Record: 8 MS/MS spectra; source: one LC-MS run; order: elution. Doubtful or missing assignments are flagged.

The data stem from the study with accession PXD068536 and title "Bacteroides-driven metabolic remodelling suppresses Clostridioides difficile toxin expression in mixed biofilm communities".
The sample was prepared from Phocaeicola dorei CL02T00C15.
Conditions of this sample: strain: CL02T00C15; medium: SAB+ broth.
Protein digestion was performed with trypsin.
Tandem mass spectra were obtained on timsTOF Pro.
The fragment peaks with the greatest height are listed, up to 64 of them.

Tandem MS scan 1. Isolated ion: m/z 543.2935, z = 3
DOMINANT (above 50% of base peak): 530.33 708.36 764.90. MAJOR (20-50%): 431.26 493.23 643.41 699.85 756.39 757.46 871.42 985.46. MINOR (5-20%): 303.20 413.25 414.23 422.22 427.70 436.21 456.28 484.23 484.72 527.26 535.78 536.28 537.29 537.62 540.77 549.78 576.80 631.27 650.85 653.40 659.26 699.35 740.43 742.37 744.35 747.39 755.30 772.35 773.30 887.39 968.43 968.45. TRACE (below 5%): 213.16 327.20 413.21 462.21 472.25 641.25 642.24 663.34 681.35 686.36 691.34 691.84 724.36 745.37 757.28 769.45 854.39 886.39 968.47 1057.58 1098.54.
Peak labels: no assignments
Candidates: not identified
Neutral mass: 1626.859 Da

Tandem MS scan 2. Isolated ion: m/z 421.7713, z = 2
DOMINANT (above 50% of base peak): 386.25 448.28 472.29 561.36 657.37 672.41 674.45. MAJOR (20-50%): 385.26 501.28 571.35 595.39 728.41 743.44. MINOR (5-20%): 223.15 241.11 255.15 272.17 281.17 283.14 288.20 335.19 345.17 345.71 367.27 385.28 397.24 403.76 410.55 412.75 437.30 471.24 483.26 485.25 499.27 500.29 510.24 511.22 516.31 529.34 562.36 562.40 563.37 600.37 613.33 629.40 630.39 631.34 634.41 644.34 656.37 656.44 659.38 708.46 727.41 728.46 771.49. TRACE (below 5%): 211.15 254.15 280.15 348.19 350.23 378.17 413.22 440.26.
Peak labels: no assignments
Candidates: no reliable match
Neutral mass: 841.528 Da

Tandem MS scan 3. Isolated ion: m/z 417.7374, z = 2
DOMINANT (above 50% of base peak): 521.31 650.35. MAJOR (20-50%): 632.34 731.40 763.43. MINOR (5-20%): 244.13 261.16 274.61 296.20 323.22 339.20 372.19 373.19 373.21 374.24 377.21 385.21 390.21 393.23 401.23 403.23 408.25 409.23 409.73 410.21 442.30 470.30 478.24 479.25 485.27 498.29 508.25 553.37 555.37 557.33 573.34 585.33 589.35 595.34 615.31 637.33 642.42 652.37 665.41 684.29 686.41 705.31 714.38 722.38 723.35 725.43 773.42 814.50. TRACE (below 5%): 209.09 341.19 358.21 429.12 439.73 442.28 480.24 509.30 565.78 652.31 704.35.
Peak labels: no assignments
Candidates: no peptide assigned
Neutral mass: 833.460 Da

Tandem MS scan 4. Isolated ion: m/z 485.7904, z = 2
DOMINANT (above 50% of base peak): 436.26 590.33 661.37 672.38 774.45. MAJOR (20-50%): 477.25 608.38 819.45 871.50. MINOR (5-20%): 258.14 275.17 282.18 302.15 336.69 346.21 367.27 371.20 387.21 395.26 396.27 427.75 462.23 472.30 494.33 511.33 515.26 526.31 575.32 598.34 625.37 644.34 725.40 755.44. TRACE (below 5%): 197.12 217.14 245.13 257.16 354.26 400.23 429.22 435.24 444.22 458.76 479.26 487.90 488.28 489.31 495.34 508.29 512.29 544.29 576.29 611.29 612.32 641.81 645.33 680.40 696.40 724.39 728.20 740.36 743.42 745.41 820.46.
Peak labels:
275.17 → y3+ +AGK
661.37 → y6+ +SWL
774.45 → y7+ +L
871.50 → y8+ +P
436.26 → y8++
197.12 → b2+ +VP
696.40 → b6+
257.16 → y3-H2O+
258.14 → y3-NH3+
644.34 → y6-NH3+
427.75 → y8-NH3++
Candidates:
1. VPLSWLAGK (prob. 0.30)
2. something unlisted (prob. 0.70)
Neutral mass: 969.566 Da

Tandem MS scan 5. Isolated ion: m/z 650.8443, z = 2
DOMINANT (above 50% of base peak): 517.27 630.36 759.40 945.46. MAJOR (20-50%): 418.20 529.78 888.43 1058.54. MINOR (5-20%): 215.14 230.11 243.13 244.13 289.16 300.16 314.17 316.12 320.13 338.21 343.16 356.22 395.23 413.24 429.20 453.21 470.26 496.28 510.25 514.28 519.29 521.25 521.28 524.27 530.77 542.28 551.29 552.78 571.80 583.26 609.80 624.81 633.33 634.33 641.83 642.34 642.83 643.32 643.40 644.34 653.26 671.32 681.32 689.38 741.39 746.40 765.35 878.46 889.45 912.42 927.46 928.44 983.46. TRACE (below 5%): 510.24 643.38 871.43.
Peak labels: no assignments
Candidates: no confident match
Neutral mass: 1299.674 Da

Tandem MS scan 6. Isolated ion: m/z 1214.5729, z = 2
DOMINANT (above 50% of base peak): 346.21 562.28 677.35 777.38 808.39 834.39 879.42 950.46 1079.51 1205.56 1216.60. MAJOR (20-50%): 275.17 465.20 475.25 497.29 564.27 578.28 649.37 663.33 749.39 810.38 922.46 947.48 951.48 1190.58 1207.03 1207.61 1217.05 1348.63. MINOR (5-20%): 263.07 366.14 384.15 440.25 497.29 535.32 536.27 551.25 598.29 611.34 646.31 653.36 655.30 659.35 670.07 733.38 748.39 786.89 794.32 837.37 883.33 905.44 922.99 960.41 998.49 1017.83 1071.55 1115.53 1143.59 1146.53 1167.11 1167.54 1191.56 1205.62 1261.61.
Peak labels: no assignments
Candidates: no peptide assigned
Neutral mass: 2427.131 Da
Seems to contain ions of: YSDVVLMAAESANELGNTSEAQK (2+, m/z 1214.07): y2+ 275.17, y3+ 346.21, b4+ 465.20, y4+ 475.25, y5+ 562.28, y6+ 663.33, b6+ 677.35, y7+ 777.38, b7+ 808.39, y8+ 834.39, b8+ 879.42, y9+ 947.48, b9+ 950.46, b10+ 1079.51, y12+ 1261.61, y13+ 1348.63

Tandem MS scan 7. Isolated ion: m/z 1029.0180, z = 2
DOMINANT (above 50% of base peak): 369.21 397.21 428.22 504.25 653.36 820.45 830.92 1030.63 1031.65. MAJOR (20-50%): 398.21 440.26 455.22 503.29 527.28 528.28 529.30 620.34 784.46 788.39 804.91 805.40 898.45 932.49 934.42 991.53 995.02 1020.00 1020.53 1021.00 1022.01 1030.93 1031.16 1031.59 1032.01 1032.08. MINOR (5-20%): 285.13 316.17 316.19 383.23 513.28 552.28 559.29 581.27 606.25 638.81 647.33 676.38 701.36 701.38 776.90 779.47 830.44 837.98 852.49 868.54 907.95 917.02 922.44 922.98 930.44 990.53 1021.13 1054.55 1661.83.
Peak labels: no assignments
Candidates: none found
Neutral mass: 2056.021 Da

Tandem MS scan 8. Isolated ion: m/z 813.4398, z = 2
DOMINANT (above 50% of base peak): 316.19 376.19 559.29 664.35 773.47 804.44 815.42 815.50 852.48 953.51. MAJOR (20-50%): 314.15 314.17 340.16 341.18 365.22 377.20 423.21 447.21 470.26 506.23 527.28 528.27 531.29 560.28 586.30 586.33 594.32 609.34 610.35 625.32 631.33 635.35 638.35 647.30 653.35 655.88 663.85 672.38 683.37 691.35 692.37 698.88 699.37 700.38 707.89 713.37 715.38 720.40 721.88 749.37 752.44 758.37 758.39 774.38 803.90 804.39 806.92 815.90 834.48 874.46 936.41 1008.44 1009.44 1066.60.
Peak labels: no assignments
Candidates: not identified
Neutral mass: 1624.865 Da